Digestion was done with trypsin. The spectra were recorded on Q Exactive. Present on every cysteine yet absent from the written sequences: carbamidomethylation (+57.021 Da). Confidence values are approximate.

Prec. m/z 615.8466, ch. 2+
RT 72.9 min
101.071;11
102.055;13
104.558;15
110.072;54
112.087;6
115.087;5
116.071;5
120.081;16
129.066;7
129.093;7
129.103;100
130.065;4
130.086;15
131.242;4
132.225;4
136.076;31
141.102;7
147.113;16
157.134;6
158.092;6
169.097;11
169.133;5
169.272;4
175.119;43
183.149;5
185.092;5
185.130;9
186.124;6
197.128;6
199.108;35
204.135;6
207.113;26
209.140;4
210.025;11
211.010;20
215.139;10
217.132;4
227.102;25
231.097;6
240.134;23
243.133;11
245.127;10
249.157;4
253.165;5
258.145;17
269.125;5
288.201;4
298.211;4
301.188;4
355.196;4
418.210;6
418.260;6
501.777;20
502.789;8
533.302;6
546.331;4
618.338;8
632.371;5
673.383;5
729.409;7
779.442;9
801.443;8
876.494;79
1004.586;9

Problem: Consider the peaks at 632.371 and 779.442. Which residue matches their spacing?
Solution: The difference is 147.071, which corresponds to phenylalanine (F), residue mass 147.068.

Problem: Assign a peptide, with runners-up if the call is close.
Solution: PEKPFVTSGIR
Match confidence: confident
Not ruled out: none in contention

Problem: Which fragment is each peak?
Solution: 175.119 -> y1; 288.201 -> y2; 533.302 -> y5; 632.371 -> y6; 779.442 -> y7; 876.494 -> y8; 1004.586 -> y9; 227.102 -> b2; 355.196 -> b3; 158.092 -> y1-17; 199.108 -> a2; 240.134 -> SGI-18 internal; 258.145 -> SGI internal; 102.055 -> imm. E; 112.087 -> imm. R-17; 120.081 -> imm. F

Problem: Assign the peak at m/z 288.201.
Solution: For m/z 288.201, the assignment is y2: the last 2 residues (IR), charge 1+.

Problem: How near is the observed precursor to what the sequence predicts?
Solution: The deviation from the calculated m/z of 615.8457 is +1.5 ppm.

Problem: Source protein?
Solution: Serine hydroxymethyltransferase 2 (glyA2, Q7WFD2), residues 350 to 360.

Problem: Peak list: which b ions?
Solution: b2 and b3.